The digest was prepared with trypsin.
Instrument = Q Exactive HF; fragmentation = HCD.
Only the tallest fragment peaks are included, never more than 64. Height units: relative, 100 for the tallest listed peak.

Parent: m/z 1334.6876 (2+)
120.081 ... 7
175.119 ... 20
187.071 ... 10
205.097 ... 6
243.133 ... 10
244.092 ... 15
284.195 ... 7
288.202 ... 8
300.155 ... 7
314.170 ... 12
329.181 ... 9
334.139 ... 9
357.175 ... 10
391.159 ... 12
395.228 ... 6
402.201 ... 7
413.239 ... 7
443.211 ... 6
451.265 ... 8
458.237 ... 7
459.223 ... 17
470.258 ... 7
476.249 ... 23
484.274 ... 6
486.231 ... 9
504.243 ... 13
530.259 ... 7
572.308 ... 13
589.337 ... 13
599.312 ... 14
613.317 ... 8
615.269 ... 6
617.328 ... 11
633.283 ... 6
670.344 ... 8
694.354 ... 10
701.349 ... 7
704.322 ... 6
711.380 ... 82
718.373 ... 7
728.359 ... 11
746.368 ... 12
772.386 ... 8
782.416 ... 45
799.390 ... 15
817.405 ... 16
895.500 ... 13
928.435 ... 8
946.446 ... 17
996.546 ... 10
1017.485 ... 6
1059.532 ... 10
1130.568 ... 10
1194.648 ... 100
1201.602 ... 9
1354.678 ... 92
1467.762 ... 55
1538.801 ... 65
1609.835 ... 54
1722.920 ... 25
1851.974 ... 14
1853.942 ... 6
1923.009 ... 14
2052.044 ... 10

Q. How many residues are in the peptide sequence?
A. The peptide has 24 residues.

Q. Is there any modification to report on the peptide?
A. Yes, namely carbamidomethylation on C14.

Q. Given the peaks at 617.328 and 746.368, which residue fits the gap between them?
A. The gap is 129.040, which matches glutamate (E), residue mass 129.043.

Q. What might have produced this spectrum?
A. FGEGLLEAELAALC[Carbamidomethyl]PTTLAPYYLR
Reliability: high, 99%
Runners-up: none close

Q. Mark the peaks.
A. 120.081 -> immonium F, 175.119 -> y1, 187.071 -> internal GE, 205.097 -> b2, 243.133 -> internal LE, 244.092 -> internal GEG, 284.195 -> internal GLL, 288.202 -> y2, 300.155 -> internal EGL, 314.170 -> internal LEA, 334.139 -> b3, 357.175 -> internal GEGL, 391.159 -> b4, 413.239 -> internal EGLL, 443.211 -> internal LEAE, 451.265 -> y3, 476.249 -> a5, 484.274 -> internal PTTLA, 486.231 -> b5-H2O, 504.243 -> b5, 589.337 -> a6, 599.312 -> b6-H2O, 617.328 -> b6, 694.354 -> y5-NH3, 711.380 -> y5, 718.373 -> a7, 728.359 -> b7-H2O, 746.368 -> b7, 782.416 -> y6, 799.390 -> b8-H2O, 817.405 -> b8, 895.500 -> y7, 928.435 -> b9-H2O, 946.446 -> b9, 996.546 -> y8, 1059.532 -> b10, 1130.568 -> b11, 1194.648 -> y10, 1201.602 -> b12, 1354.678 -> y11, 1467.762 -> y12, 1538.801 -> y13, 1609.835 -> y14, 1722.920 -> y15, 1851.974 -> y16, 1923.009 -> y17, 2052.044 -> y18

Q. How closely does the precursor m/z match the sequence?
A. Computed m/z 1334.6882, giving -0.4 ppm error.

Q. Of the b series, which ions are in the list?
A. b2, b3, b4, b5, b6, b7, b8, b9, b10, b11 and b12.

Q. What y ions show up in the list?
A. y1, y2, y3, y5, y6, y7, y8, y10, y11, y12, y13, y14, y15, y16, y17 and y18.